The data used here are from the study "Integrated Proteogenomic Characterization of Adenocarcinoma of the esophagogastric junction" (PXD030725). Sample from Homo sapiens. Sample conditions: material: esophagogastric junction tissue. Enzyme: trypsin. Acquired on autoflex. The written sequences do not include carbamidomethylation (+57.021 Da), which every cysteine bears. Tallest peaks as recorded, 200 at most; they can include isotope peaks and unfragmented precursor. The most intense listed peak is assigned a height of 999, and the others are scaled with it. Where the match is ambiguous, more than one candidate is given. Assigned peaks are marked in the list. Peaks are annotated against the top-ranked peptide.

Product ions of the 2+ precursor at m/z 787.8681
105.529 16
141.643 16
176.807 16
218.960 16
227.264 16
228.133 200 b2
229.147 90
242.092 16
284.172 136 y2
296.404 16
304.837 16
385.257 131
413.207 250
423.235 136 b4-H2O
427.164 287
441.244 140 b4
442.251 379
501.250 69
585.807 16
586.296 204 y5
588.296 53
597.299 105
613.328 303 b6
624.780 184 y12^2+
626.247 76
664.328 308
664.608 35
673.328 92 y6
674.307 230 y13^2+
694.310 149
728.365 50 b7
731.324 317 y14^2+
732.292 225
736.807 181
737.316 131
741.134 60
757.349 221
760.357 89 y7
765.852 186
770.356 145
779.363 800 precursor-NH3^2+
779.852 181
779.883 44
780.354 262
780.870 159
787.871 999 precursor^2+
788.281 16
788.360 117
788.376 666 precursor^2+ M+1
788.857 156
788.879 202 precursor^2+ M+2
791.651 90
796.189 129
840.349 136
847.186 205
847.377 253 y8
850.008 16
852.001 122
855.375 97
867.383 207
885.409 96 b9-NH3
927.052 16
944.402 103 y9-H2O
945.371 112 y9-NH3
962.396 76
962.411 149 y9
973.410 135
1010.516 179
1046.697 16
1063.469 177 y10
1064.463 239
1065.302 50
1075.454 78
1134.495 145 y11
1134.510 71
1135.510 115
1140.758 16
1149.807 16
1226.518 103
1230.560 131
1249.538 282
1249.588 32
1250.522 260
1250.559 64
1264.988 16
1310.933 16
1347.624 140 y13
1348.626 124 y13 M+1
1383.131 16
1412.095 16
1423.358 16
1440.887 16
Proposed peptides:
  LNVNATDSSSTSNHK, high
Calculated mass: 1573.7332 Da
Bond coverage: 11 of 14
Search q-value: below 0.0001
Protein's organism: Homo sapiens
Observed mass: 1573.722 Da
Stretches of unproven order: T11-N13, H14-K15